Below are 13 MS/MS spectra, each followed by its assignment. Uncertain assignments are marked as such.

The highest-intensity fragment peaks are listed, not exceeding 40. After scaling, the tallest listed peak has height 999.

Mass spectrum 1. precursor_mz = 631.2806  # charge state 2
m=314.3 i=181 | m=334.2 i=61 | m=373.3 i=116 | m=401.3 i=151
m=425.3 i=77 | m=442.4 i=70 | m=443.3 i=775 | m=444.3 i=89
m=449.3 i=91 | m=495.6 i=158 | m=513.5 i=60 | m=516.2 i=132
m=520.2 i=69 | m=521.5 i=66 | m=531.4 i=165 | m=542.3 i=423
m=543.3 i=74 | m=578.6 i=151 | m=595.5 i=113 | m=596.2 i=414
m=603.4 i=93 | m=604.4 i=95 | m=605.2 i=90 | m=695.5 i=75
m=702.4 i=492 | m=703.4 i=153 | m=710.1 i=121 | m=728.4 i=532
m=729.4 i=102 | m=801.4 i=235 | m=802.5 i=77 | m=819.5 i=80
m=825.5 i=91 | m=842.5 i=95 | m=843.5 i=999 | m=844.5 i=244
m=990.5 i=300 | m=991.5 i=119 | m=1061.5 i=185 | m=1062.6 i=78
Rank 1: EAAFDDAVEER(+10)
Certainty: 0.99
Lower-ranked matches: none found
Molecular formula: C46[13C]6H78N10[15N]4O22
Precursor error: -2.5 ppm
Source protein: Histone-binding protein RBBP4 (Rbbp4, Q60972)
Measured neutral mass: 1260.547 Da
Ions assigned: 314.3: y2; 443.3: y3; 542.3: y4; 728.4: y6; 843.5: y7; 990.5: y8; 1061.5: y9; 531.4: y9²⁺; 819.5: b8; 425.3: y3-H2O; 825.5: y7-H2O; 401.3: b4-H2O; 516.2: b5-H2O; 702.4: b7-H2O; 801.4: b8-H2O; 444.3: y3 M+1; 543.3: y4 M+1; 703.4: b7-H2O M+1; 729.4: y6 M+1; 802.5: b8-H2O M+1; 844.5: y7 M+1; 991.5: y8 M+1; 1062.6: y9 M+1

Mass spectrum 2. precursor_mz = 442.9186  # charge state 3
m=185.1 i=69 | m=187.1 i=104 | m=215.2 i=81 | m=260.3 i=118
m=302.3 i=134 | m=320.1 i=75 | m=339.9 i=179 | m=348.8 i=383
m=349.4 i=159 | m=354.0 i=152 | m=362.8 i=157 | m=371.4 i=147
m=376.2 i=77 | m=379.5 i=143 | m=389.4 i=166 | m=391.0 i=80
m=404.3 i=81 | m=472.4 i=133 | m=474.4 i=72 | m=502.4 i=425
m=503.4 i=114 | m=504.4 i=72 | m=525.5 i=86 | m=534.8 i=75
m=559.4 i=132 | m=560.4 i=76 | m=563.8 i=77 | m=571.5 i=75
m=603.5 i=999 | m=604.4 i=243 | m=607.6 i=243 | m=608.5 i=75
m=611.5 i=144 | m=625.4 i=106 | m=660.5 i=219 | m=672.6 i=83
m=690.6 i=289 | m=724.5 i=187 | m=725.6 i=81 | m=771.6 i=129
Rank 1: LSHE(cam)TVTIELK
Certainty: 0.45
Lower-ranked matches: LSH(cam)ETVTIELK (0.25)
Measured neutral mass: 1325.734 Da
Ions assigned, assuming the first: 260.3: y2; 389.4: y3; 502.4: y4; 603.5: y5; 302.3: y5²⁺; 563.8: y9²⁺; 607.6: y10²⁺; 625.4: b5; 724.5: b6; 362.8: b6²⁺; 371.4: y3-H2O; 354.0: b6-H2O²⁺; 404.3: b7-H2O²⁺; 525.5: b9-H2O²⁺; 503.4: y4 M+1; 604.4: y5 M+1; 725.6: b6 M+1

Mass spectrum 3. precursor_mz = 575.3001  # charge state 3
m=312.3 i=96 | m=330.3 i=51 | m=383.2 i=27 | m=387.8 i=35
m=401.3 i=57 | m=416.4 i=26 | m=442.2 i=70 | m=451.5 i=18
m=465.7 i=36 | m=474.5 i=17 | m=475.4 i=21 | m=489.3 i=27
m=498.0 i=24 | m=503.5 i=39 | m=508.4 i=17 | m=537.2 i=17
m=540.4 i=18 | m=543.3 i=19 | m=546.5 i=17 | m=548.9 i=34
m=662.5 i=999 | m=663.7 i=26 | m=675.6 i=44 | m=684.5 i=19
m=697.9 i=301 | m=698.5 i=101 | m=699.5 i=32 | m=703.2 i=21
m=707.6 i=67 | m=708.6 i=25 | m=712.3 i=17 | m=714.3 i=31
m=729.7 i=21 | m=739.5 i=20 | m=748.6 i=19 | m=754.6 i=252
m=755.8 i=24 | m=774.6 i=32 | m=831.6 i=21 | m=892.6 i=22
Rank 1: DTLAPGQER(+10)PYSTIR(+10)
Certainty: 0.90
Lower-ranked matches: none found
Molecular formula: C61[13C]12H118N14[15N]8O25
Precursor error: -1.1 ppm
Source protein: Proline-, glutamic acid- and leucine-rich protein 1 (Pelp1, Q9DBD5)
Measured neutral mass: 1722.878 Da
Ions assigned: 662.5: y11²⁺; 697.9: y12²⁺; 754.6: y13²⁺; 330.3: b3; 401.3: b4; 312.3: b3-H2O; 383.2: b4-H2O

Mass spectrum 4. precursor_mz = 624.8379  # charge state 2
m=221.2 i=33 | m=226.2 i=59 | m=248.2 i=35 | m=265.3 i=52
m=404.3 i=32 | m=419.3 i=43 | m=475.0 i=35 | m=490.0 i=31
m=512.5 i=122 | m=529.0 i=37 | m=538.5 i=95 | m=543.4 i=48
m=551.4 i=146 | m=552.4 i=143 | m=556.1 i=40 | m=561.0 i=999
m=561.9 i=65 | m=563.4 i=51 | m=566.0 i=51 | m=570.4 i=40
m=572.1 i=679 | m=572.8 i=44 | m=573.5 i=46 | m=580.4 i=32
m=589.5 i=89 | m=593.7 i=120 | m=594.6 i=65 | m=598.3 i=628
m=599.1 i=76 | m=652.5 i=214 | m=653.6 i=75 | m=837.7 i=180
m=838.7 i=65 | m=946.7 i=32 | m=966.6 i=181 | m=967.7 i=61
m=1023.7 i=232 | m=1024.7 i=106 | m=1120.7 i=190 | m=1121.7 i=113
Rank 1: KPGEK(cam)TFTQR
Certainty: 0.75
Lower-ranked matches: none found
Measured neutral mass: 1247.661 Da
Ions assigned: 404.3: y3; 551.4: y4; 652.5: y5; 837.7: y6; 419.3: y6²⁺; 966.6: y7; 1023.7: y8; 512.5: y8²⁺; 1120.7: y9; 561.0: y9²⁺; 226.2: b2; 946.7: b8; 265.3: b3-H2O; 580.4: b5-NH3; 653.6: y5 M+1; 838.7: y6 M+1; 967.7: y7 M+1; 1024.7: y8 M+1; 1121.7: y9 M+1

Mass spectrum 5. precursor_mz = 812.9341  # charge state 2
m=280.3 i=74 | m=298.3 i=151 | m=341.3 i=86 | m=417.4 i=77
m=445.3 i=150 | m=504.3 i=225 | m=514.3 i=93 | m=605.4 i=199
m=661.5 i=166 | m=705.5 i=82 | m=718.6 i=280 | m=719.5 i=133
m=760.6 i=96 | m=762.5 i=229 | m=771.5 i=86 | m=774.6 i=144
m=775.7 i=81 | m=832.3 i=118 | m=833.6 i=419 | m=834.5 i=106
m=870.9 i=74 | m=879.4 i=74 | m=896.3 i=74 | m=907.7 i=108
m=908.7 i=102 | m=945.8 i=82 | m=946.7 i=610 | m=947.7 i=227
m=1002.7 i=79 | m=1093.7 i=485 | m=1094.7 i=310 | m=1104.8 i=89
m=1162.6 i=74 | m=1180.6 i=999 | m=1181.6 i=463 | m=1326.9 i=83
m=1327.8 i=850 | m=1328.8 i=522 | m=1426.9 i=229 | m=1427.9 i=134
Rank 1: TPVFSFLDLTYWK(+8)
Certainty: 0.99
Lower-ranked matches: none found
Molecular formula: C75[13C]6H113N13[15N]2O20
Precursor error: +6.7 ppm
Source protein: SIN3-HDAC complex-associated factor (Sinhcaf, Q8C8M1)
Measured neutral mass: 1623.854 Da
Ions assigned: 341.3: y2; 504.3: y3; 605.4: y4; 718.6: y5; 833.6: y6; 946.7: y7; 1093.7: y8; 1180.6: y9; 1327.8: y10; 1426.9: y11; 762.5: y12²⁺; 298.3: b3; 445.3: b4; 907.7: b8; 1162.6: y9-H2O; 280.3: b3-H2O; 514.3: b5-H2O; 661.5: b6-H2O; 774.6: b7-H2O; 1002.7: b9-H2O; 719.5: y5 M+1; 775.7: b7-H2O M+1; 834.5: y6 M+1; 947.7: y7 M+1; 1094.7: y8 M+1; 1181.6: y9 M+1; 1328.8: y10 M+1; 1427.9: y11 M+1

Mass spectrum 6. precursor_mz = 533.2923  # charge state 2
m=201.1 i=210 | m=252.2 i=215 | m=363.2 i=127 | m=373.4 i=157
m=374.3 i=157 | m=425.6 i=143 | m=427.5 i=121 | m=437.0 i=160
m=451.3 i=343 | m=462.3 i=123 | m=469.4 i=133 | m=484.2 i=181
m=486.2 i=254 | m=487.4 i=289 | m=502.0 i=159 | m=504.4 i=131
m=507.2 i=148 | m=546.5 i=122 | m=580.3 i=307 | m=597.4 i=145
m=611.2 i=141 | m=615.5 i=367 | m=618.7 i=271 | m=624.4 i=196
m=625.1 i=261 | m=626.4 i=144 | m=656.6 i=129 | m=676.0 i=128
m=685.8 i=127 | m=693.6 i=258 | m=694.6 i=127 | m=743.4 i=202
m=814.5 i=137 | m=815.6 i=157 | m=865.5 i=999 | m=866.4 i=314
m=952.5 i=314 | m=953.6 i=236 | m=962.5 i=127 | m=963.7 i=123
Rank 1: LSGDLEAGAPK(+8)
Certainty: 0.99
Lower-ranked matches: none found
Molecular formula: C39[13C]6H76N10[15N]2O17
Precursor error: +10.0 ppm
Source protein: Treacle protein (Tcof1, O08784)
Measured neutral mass: 1064.570 Da
Ions assigned: 252.2: y2; 451.3: y5; 580.3: y6; 693.6: y7; 865.5: y9; 952.5: y10; 201.1: b2; 373.4: b4; 486.2: b5; 615.5: b6; 743.4: b8; 814.5: b9; 597.4: b6-H2O; 694.6: y7 M+1; 866.4: y9 M+1; 953.6: y10 M+1

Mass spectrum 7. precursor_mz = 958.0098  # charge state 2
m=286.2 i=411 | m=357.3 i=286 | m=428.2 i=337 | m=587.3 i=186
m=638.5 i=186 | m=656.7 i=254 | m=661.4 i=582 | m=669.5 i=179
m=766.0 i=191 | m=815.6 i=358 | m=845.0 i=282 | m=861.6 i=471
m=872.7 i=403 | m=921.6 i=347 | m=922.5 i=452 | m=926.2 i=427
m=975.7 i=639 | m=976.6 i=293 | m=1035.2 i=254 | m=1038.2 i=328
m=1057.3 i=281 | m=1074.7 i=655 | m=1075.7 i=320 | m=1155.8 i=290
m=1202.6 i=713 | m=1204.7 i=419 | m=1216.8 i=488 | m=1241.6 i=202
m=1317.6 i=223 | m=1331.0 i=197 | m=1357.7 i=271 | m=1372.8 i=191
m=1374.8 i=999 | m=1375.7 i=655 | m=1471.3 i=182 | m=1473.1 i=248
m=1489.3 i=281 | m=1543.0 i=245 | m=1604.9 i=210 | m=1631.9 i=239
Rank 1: (cam)-DLAALGDKVNSLGETAQR
Certainty: 0.50
Lower-ranked matches: D(cam)LAALGDKVNSLGETAQR (0.20)
Measured neutral mass: 1914.005 Da
Ions assigned, assuming the first: 661.4: y6; 861.6: y8; 975.7: y9; 1074.7: y10; 1202.6: y11; 1317.6: y12; 1374.8: y13; 815.6: y16²⁺; 286.2: b2; 357.3: b3; 428.2: b4; 656.7: b13²⁺; 1357.7: y13-NH3; 922.5: b9-H2O; 976.6: y9 M+1; 1075.7: y10 M+1; 1375.7: y13 M+1

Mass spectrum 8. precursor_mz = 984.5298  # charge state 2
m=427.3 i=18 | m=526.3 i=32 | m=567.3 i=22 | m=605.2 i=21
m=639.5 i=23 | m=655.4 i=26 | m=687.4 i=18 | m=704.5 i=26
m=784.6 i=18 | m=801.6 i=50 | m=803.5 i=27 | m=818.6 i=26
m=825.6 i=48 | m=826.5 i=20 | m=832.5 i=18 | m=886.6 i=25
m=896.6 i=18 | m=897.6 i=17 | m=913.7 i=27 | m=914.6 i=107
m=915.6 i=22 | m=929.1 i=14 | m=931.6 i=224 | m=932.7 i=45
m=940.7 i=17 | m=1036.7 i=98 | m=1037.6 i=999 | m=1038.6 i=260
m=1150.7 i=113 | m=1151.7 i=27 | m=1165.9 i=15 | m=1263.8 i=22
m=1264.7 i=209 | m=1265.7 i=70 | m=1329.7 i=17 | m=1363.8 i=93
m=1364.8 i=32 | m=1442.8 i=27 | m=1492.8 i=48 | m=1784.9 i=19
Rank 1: YLAQEVNIPDWIVELR(+10)
Certainty: 0.99
Lower-ranked matches: none found
Molecular formula: C85[13C]6H140N18[15N]4O26
Precursor error: +3.0 ppm
Source protein: Ribosomal biogenesis protein LAS1L (Las1l, A2BE28)
Measured neutral mass: 1967.045 Da
Ions assigned: 427.3: y3; 526.3: y4; 639.5: y5; 825.6: y6; 1037.6: y8; 1150.7: y9; 1264.7: y10; 1363.8: y11; 1492.8: y12; 605.2: b5; 704.5: b6; 818.6: b7; 931.6: b8; 1329.7: b11; 1442.8: b12; 687.4: b6-NH3; 801.6: b7-NH3; 913.7: b8-H2O; 914.6: b8-NH3; 826.5: y6 M+1; 915.6: b8-NH3 M+1; 932.7: b8 M+1; 1038.6: y8 M+1; 1151.7: y9 M+1; 1265.7: y10 M+1; 1364.8: y11 M+1

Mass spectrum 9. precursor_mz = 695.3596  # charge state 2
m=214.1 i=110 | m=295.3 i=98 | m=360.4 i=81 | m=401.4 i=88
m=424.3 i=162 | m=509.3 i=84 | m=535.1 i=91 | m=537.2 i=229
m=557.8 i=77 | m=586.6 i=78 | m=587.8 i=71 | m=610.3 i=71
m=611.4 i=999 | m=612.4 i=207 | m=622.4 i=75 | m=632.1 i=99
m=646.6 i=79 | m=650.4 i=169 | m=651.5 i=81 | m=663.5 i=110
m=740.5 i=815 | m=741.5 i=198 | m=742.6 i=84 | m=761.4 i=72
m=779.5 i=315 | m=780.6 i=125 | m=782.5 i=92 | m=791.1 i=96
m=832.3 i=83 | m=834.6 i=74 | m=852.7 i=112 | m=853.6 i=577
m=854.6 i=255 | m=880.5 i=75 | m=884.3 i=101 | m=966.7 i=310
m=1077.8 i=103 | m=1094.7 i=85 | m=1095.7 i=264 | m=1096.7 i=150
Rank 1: FM(ox)ELLEPLSER(+10)
Certainty: 0.99
Lower-ranked matches: none found
Molecular formula: C55[13C]6H98N10[15N]4O20S
Precursor error: +11.6 ppm
Source protein: Spectrin beta chain, non-erythrocytic 1 (Sptbn1, Q62261)
Measured neutral mass: 1388.705 Da
Ions assigned: 401.4: y3; 611.4: y5; 740.5: y6; 853.6: y7; 966.7: y8; 1095.7: y9; 295.3: b2; 424.3: b3; 537.2: b4; 650.4: b5; 779.5: b6; 1077.8: y9-H2O; 761.4: b6-H2O; 509.3: a4; 612.4: y5 M+1; 651.5: b5 M+1; 741.5: y6 M+1; 780.6: b6 M+1; 854.6: y7 M+1; 1096.7: y9 M+1

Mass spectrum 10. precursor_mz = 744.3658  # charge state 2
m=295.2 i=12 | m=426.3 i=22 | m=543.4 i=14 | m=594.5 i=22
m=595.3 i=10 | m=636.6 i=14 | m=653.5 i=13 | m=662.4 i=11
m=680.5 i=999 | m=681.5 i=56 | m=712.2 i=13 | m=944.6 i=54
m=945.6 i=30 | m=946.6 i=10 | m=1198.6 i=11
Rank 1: no confident match
Measured neutral mass: 1486.717 Da

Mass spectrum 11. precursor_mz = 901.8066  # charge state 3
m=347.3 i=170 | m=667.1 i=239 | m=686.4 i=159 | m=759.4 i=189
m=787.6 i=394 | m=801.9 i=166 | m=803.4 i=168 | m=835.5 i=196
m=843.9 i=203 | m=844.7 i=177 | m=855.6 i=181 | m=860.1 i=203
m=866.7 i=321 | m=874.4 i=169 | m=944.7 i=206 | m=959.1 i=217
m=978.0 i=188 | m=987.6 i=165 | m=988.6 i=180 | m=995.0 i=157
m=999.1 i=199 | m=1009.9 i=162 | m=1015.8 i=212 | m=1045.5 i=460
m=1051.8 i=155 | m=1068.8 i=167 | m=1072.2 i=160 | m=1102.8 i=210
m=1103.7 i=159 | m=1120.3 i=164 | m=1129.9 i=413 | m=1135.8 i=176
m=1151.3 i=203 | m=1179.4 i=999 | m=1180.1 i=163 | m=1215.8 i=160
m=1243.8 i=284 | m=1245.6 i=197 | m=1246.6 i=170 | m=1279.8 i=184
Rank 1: SPSDLWKE(cam)DLAVFIEELEVVEAK
Certainty: 0.10
Lower-ranked matches: SPSDLWK(cam)EDLAVFIEELEVVEAK (0.05); SPSDLWKED(cam)LAVFIEELEVVEAK (0.05)
Measured neutral mass: 2702.398 Da
Ions assigned, assuming the first: 347.3: y3; 787.6: y7; 1045.5: y9; 1009.9: y17²⁺; 1102.8: y18²⁺; 686.4: b6; 959.1: b16²⁺; 1015.8: b17²⁺; 1129.9: b19²⁺; 1179.4: b20²⁺; 1243.8: b21²⁺

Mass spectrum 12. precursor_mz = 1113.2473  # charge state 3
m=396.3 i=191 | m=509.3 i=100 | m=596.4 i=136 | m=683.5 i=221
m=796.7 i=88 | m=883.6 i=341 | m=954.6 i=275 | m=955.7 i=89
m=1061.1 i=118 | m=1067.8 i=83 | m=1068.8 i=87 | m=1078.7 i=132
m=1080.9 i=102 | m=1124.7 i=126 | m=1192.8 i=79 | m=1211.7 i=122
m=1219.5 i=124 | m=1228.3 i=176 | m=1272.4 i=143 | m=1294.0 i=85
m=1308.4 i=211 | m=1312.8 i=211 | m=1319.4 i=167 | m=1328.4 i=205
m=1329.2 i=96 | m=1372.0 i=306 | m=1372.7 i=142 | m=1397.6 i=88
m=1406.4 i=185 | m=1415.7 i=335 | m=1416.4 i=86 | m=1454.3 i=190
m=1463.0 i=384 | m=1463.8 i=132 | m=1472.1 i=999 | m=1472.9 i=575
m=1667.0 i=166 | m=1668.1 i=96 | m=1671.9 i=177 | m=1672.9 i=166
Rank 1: GFLTSNDTHLINSSALPSAVTSGLASLSSLPNR(+10)
Certainty: 0.90
Lower-ranked matches: none found
Molecular formula: C137[13C]6H235N37[15N]4O50
Precursor error: +0.3 ppm
Source protein: Proline and serine-rich protein 1 (Proser1, Q5PRE5)
Measured neutral mass: 3336.720 Da
Ions assigned: 396.3: y3; 509.3: y4; 596.4: y5; 683.5: y6; 796.7: y7; 883.6: y8; 954.6: y9; 1067.8: y10; 1124.7: y11; 1211.7: y12; 1312.8: y13; 1667.0: y17; 1671.9: b16; 1192.8: b24²⁺; 1228.3: b25²⁺; 1328.4: b27²⁺; 1372.0: b28²⁺; 1415.7: b29²⁺; 1472.1: b30²⁺; 1219.5: b25-H2O²⁺; 1319.4: b27-H2O²⁺; 1406.4: b29-H2O²⁺; 1463.0: b30-H2O²⁺; 955.7: y9 M+1; 1668.1: y17 M+1; 1672.9: b16 M+1

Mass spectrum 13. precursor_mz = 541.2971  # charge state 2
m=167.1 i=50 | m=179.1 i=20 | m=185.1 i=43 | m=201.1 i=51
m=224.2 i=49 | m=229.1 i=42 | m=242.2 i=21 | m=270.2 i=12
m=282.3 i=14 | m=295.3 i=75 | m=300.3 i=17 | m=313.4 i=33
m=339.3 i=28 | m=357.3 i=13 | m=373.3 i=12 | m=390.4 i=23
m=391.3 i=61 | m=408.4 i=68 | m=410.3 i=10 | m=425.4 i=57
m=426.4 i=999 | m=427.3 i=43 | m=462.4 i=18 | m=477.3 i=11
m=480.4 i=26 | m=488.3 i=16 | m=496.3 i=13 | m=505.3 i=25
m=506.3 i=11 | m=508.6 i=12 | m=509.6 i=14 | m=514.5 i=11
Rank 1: unknown
Measured neutral mass: 1080.580 Da

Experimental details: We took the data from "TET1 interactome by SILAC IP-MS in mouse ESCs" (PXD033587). The sample derives from Mus musculus. The study asks whether TET1 has catalytic activity-independent functions at bivalent genes in mouse embryonic stem cells by mapping its protein interactome. FLAG-tagged TET1 immunoprecipitates were compared with empty-vector immunoprecipitates by SILAC, in two label-swapped biological replicates. The digesting enzyme was trypsin. Which instrument and fragmentation? LTQ Orbitrap Velos and CID. Expect fragment mass errors of up to 0.5 m/z.